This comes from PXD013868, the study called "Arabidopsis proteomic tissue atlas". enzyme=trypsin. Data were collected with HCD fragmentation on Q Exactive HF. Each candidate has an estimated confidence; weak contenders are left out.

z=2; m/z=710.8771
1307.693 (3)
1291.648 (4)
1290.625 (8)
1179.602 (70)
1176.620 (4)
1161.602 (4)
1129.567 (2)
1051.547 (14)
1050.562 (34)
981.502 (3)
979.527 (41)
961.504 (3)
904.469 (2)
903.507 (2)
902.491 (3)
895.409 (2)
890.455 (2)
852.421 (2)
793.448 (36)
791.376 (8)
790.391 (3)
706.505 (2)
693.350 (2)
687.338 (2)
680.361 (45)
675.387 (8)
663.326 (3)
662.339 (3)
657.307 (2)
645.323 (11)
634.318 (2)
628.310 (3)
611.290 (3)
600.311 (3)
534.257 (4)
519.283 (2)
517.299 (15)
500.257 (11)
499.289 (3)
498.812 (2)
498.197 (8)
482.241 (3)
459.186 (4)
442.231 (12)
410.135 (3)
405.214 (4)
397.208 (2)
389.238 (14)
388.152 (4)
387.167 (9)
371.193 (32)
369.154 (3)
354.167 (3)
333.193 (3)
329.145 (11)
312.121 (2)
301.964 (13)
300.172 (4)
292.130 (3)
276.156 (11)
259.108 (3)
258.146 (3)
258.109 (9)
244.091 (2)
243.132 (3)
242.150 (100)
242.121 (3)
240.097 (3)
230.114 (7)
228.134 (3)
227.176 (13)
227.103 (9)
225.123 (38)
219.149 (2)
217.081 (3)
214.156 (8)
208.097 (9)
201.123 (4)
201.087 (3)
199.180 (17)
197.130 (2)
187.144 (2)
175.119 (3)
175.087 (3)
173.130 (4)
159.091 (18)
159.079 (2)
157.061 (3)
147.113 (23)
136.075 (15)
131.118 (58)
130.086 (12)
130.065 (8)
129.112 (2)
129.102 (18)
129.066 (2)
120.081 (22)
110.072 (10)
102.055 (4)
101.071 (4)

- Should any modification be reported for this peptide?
  None to report.

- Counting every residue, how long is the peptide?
  Number of residues: 11.

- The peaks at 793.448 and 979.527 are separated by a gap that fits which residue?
  The gap amounts to 186.079; the matching residue is tryptophan (W) at residue mass 186.079.

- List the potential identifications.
  LQEAWLYQLEK (confidence 0.99)

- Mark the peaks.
  147.113	y1+ +K
276.156	y2+ +E
389.238	y3+ +L
517.299	y4+ +Q
680.361	y5+ +Y
793.448	y6+ +L
979.527	y7+ +W
1050.562	y8+ +A
1179.602	y9+ +E
242.150	b2+ +LQ
371.193	b3+ +E
442.231	b4+ +A
628.310	b5+ +W
129.102	y1-H2O+
130.086	y1-NH3+
258.146	y2-H2O+
499.289	y4-H2O+
1161.602	y9-H2O+
1290.625	y10-NH3+
225.123	b2-NH3+
354.167	b3-NH3+
611.290	b5-NH3+
214.156	a2+
600.311	a5+
201.087	int(EA)
230.114	int(QE-CO)
240.097	int(QE-H2O)
243.132	int(LE)
258.109	int(QE)
292.130	int(YQ)
300.172	int(WL)
329.145	int(QEA)
369.154	int(EAW-H2O)
387.167	int(EAW)
405.214	int(LYQ)
534.257	int(YQLE)
101.071	Imm-Q
102.055	Imm-E
136.075	Imm-Y
159.091	Imm-W

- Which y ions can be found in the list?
  y1, y2, y3, y4, y5, y6, y7, y8 and y9.

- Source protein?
  BTB/POZ domain-containing protein At1g21780 (At1g21780, Q9XHZ8), residues 268 to 278; it is shared, with other genes numbering 1.

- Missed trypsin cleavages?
  The peptide contains none.